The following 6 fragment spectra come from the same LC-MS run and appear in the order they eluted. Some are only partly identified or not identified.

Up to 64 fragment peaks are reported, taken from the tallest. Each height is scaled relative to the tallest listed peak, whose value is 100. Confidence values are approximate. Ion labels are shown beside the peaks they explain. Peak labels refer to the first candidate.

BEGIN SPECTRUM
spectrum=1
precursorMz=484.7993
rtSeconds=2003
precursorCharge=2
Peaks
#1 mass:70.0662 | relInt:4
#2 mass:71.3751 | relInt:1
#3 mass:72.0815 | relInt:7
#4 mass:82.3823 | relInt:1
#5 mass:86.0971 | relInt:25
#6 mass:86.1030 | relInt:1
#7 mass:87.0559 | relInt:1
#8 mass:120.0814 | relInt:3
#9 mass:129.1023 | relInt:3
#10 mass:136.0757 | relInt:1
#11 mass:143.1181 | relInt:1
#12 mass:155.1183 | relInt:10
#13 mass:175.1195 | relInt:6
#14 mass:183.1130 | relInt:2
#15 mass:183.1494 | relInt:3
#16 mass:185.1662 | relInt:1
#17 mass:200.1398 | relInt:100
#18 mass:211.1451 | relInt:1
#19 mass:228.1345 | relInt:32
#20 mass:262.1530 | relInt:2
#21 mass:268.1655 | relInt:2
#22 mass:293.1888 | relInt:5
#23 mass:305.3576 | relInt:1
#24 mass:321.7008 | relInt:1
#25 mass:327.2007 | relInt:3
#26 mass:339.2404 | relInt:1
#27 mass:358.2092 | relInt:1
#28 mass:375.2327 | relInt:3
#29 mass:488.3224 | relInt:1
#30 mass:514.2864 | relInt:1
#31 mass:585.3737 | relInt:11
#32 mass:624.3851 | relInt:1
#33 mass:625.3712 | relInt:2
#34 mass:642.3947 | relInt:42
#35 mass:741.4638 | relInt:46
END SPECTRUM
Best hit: no reliable match
Neutral mass: 967.584 Da

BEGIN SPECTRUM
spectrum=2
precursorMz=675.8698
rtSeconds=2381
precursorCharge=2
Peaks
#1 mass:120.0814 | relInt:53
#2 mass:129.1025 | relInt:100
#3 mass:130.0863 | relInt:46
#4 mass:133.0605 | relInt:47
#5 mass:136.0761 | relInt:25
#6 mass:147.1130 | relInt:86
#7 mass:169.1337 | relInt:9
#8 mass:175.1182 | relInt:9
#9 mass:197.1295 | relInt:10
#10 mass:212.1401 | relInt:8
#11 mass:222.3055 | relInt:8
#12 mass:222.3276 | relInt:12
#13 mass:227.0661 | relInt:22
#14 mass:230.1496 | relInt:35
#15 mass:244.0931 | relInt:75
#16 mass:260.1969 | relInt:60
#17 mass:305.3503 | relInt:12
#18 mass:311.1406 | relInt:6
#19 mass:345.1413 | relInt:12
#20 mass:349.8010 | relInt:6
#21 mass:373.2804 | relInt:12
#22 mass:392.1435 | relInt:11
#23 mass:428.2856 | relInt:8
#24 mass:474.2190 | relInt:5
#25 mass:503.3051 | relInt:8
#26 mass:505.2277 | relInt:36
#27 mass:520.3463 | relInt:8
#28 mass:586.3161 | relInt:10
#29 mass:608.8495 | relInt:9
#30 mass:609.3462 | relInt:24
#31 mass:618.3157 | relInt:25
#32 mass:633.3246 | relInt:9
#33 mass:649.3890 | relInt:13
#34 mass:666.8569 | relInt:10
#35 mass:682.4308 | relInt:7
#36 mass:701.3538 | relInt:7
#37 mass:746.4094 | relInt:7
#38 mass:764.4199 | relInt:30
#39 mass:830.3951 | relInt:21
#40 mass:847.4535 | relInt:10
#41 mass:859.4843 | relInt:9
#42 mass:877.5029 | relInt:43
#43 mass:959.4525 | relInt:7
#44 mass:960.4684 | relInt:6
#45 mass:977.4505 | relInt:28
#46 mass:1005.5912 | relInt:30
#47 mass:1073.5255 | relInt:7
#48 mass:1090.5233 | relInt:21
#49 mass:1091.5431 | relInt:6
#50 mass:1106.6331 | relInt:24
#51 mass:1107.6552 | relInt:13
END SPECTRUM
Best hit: unknown
Neutral mass: 1349.725 Da

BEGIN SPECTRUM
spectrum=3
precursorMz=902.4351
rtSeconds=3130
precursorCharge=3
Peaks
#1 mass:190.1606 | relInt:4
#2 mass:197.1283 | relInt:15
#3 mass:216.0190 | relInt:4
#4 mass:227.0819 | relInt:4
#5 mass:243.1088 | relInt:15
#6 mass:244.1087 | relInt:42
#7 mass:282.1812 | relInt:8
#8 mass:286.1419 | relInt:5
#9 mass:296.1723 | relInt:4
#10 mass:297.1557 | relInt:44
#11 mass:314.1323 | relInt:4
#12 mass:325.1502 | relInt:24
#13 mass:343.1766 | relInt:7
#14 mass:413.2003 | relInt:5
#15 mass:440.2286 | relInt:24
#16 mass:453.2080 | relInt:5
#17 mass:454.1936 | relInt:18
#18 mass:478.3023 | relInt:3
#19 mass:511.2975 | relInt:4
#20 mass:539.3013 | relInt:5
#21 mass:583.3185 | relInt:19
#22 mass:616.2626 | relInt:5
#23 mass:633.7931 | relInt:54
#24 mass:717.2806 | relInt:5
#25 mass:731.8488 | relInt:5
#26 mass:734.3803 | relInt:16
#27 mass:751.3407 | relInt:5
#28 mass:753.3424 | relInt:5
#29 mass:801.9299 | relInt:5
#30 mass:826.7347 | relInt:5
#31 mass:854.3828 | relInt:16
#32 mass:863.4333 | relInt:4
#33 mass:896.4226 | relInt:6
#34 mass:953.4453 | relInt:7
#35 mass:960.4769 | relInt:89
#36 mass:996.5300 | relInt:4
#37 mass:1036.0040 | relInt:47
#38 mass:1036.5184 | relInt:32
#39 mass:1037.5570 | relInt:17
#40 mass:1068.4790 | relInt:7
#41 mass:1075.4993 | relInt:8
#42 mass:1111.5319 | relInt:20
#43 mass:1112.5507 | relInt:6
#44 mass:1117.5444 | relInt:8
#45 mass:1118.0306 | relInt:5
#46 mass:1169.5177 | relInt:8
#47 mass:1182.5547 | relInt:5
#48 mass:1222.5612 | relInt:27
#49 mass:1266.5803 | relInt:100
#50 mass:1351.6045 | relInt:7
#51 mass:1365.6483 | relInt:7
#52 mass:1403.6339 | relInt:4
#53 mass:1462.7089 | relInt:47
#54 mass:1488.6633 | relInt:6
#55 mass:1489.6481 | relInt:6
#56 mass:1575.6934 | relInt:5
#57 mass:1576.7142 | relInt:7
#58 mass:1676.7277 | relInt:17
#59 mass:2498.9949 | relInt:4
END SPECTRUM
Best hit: no peptide assigned
Neutral mass: 2704.283 Da

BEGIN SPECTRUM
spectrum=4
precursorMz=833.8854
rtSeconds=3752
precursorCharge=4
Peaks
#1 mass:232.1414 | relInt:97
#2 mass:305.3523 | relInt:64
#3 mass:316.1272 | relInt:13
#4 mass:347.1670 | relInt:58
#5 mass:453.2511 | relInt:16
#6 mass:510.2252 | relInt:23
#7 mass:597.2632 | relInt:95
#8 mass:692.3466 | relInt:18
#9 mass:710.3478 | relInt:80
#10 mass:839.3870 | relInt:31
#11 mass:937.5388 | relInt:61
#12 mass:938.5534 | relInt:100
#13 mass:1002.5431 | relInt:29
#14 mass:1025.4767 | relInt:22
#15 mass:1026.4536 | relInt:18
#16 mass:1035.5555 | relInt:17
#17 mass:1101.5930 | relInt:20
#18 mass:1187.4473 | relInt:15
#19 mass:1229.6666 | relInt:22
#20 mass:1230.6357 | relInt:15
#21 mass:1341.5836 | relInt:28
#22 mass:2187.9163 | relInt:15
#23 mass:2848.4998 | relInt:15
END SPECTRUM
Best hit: unidentified
Neutral mass: 3331.512 Da

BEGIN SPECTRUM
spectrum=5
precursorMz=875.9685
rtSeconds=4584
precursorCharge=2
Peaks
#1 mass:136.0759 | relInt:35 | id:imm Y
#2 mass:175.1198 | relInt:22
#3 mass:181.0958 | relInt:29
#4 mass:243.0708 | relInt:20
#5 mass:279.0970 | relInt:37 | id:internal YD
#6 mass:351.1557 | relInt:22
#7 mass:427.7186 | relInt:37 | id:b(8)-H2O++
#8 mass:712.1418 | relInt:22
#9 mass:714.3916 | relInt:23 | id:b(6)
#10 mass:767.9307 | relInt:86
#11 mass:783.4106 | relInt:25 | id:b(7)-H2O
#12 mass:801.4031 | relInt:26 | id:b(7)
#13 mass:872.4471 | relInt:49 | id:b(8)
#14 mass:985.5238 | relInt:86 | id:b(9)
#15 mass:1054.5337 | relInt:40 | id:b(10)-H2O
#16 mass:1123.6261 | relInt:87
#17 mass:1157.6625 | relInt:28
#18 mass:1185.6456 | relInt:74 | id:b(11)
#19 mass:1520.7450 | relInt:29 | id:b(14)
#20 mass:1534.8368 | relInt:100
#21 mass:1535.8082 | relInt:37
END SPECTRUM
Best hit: RDETIVSALSLYDGLV, probable
PTMs: none
Molecular formula: C77H127N19O27
Organism: Verticillium dahliae
Neutral mass: 1749.922 Da

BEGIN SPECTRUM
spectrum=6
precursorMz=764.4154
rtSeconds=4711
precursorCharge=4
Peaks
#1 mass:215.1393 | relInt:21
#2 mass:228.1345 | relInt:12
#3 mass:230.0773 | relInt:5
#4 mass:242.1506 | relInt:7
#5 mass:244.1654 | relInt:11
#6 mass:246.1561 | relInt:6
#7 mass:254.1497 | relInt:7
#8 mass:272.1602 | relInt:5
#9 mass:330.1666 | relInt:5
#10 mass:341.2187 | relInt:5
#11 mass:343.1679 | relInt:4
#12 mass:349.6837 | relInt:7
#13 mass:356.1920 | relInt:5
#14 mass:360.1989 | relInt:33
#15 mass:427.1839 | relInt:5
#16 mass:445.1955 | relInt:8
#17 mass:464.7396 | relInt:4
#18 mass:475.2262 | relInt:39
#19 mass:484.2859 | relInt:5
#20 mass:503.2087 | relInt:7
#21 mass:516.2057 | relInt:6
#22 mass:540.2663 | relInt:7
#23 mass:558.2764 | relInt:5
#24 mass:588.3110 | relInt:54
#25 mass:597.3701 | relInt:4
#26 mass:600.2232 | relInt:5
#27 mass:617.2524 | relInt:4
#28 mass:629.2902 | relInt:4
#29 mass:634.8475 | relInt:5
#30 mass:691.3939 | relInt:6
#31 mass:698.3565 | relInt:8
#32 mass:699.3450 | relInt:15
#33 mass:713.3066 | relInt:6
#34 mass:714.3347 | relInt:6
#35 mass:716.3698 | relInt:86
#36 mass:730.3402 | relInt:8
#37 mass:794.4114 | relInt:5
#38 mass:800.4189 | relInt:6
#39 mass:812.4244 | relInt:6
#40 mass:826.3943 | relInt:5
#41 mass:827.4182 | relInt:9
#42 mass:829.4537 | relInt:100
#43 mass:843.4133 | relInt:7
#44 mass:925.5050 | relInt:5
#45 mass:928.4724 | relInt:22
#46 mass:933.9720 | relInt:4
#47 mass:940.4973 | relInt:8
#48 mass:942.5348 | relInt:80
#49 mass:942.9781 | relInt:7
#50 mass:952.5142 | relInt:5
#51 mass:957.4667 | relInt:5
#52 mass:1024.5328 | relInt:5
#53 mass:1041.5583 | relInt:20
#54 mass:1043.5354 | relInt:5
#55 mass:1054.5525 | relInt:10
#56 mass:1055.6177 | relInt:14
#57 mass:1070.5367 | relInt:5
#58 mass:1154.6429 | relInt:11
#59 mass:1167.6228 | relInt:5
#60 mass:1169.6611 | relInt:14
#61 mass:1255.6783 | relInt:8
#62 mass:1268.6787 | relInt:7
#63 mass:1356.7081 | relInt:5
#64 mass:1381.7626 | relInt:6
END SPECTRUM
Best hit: unassigned
Neutral mass: 3053.632 Da

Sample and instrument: The material is from Verticillium dahliae JR2. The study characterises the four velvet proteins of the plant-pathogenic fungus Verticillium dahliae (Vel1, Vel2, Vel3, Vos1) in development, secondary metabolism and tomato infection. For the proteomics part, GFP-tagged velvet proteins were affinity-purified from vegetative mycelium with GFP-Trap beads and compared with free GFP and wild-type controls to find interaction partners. Conditions of this sample: strain: JR2; material: vegetative mycelium; medium: potato dextrose medium; time: 72 h growth; extract: GFP-Trap affinity pull-down eluate. The digesting enzyme was trypsin. How were the spectra acquired? On Q Exactive HF, using HCD.